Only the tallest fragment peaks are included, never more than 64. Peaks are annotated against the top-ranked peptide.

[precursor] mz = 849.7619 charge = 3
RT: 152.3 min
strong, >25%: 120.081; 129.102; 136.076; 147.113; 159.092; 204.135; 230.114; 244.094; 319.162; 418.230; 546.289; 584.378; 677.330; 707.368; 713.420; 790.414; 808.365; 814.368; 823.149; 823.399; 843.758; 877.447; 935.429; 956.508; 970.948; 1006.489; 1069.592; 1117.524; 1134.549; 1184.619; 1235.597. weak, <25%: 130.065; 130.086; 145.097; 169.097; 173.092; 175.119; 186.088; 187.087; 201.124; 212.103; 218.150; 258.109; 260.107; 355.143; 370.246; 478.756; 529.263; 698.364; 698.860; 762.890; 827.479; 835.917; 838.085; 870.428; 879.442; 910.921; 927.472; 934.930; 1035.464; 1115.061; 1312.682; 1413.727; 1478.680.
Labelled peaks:
147.113  y1+ +K
204.135  y2+ +G
319.162  y3+ +N[Deamidated]
418.230  y4+ +V
546.289  y5+ +Q
677.330  y6+ +M
790.414  y7+ +L
877.447  y8+ +S
1006.489  y9+ +E
1134.549  y10+ +Q
1235.597  y11+ +T
1478.680  y13+ +DQ
370.246  b3+ +KIQ
584.378  b5+ +TI
713.420  b6+ +E
956.508  b8+ +NE
478.756  b8++
1069.592  b9+ +L
1184.619  b10+ +D
1312.682  b11+ +Q
1413.727  b12+ +T
707.368  b12++
835.917  b14++ +QE
1115.061  b19++
129.102  y1-H2O+
130.086  y1-NH3+
529.263  y5-NH3+
1117.524  y10-NH3+
698.364  b12-H2O++
698.860  b12-NH3++
870.428  b15-H2O++
843.758  precursor-H2O+++
201.124  int. SL
212.103  int. QT-H2O
230.114  int. QT
244.094  int. EN
258.109  int. QE
260.107  int. MQ
Leading candidate: KIQTIENELDQTQESLMQVN[Deamidated]GK
Certainty: confident, 99%
Other possibilities: n/a
Modified residues: deamidation on N20; Formula: C106H179N29O41S; Mass error: +4.1 ppm; Matched intensity: 69%; Bonds covered: 17 of 21

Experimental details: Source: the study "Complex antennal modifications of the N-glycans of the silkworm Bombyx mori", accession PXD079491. This one is from Bombyx mori. Recorded for this sample: extract: HILIC glycopeptide enrichment, trypsin in-solution digest. Digest: trypsin. The mass spectrometer used was Q Exactive HF, with HCD as the fragmentation method.